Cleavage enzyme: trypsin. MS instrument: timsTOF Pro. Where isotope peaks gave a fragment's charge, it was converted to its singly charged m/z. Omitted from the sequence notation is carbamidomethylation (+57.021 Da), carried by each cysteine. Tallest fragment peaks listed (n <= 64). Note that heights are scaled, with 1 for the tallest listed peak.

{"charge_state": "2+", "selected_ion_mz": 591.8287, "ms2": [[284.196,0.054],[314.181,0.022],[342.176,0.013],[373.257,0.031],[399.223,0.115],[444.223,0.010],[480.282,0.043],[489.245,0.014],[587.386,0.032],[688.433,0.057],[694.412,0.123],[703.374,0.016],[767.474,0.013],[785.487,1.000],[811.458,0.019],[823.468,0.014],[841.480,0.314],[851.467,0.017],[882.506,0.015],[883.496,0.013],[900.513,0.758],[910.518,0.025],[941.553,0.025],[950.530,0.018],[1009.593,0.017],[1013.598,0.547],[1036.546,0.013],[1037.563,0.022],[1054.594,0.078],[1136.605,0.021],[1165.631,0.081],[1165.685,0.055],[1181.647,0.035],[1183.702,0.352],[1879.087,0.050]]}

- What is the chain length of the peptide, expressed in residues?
  Residue count: 10.

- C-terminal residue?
  Lysine (K)

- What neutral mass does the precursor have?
  From (m/z − 1.00728) × 2 we get 1181.643 Da.

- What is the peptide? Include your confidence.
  {"GANVFK(hib)GYLK": "fairly high, 90%"}

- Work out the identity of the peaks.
  314.181 a4 | 342.176 b4 | 480.282 y4 | 489.245 b5 | 694.412 y5 | 703.374 b6 | 841.480 y6 | 1036.546 b9 | 1037.563 y8-NH3 | 1054.594 y8

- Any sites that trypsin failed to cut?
  Zero missed sites.

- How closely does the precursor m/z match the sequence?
  Error in ppm: -1.4 (calculated m/z 591.8295).

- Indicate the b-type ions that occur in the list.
  b4, b5, b6 and b9.

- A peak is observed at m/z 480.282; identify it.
  The signal at m/z 480.282 corresponds to y4, namely the last 4 residues (GYLK), charge 1+.